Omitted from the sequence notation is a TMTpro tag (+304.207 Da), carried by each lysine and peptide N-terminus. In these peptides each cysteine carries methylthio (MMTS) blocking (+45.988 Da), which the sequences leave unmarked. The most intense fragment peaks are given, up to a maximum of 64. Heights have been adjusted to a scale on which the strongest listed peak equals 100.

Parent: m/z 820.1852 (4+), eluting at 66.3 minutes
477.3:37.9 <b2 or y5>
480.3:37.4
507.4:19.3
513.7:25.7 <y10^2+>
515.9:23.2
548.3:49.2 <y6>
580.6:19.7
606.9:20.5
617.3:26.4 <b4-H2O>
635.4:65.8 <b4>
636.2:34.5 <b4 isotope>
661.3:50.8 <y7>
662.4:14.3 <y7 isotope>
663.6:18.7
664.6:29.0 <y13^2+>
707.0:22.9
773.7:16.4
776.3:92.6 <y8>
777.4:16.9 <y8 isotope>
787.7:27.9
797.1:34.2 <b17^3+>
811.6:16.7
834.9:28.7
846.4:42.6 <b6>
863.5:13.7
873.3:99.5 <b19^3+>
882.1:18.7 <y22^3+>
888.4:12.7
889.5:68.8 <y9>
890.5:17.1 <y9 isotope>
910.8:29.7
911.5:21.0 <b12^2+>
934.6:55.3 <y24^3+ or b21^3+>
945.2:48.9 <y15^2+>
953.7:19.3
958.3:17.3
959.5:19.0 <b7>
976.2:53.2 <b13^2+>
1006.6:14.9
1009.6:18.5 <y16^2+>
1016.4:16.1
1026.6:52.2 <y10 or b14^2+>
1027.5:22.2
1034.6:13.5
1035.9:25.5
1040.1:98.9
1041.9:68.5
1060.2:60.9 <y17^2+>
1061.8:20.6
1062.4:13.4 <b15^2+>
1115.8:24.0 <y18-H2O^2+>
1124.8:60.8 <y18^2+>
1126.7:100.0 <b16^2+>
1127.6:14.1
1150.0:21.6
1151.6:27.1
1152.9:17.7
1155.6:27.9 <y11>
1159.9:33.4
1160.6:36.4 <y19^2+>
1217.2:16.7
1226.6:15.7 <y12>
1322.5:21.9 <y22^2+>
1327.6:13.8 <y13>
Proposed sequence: TASAPNLAETEKETAEHLDLAGASSR
Assignment confidence: confident, 99%
Modified residues: only the fixed ones
Formula: C126[13C]14H231N35[15N]4O50
Monoisotopic mass: 3276.7083 Da
Matched intensity: 64%
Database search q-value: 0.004
Taxon: Homo sapiens
Observed mass: 3276.712 Da
Order not fixed by the main ion series: T1-A4, P5-N6, A21-R26

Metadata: Sampled organism(s): Homo sapiens. Sample conditions: strain: neuroblastoma cell line expressing inducible ALK-BirA*; material: cells; extract: streptavidin pull-down of biotinylated proteins. Protease for the digest: trypsin. The measurements used Orbitrap Fusion Lumos as the mass spectrometer and CID for fragmentation. The fragment scans are low resolution (about ±0.5 m/z).